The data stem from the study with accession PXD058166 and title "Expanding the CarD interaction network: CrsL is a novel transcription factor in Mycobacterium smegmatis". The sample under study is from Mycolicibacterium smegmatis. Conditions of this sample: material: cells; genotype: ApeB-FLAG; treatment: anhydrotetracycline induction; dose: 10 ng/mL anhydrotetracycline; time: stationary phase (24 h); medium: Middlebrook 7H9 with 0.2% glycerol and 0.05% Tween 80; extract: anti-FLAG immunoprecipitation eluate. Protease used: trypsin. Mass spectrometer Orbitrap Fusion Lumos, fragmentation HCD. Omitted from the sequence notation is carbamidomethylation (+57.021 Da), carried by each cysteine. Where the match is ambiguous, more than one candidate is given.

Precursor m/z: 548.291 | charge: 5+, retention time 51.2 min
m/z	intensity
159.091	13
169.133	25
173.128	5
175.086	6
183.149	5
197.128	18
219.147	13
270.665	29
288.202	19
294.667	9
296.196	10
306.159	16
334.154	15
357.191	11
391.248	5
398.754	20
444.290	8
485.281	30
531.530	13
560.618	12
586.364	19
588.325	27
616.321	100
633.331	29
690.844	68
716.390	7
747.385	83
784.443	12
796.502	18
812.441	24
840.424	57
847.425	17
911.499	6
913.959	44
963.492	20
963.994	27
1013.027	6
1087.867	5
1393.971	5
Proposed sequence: ARLSGMPVVFWLDTERPHEVELR [probable]
PTMs: none | Calculated mass: 2736.4170 Da | Intensity explained: 78% | Bond coverage: 10 of 22 | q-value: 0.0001 | From protein: Isocitrate dehydrogenase [NADP] (MSMEG_1654, A0QSZ3) | Organism: Mycolicibacterium smegmatis | Measured neutral mass: 2736.419 Da
Annotation: 616.321 b6 | 747.385 y12 2+ | 690.844 y11 2+ | 840.424 y13 2+ | 913.959 y14 2+ | 485.281 b5 | 633.331 y10 2+ | 588.325 a6 | 963.994 y15 2+ isotope | 169.133 internal PV-CO | 812.441 b8 | 963.492 y15 2+ | 288.202 y2 | 197.128 internal PV | 306.159 internal FW-CO | 334.154 internal FW | 159.091 Imm-W | 560.618 y13 3+ | 784.443 a8 | 357.191 b7 2+ | 296.196 internal PVV | 1013.027 y16 2+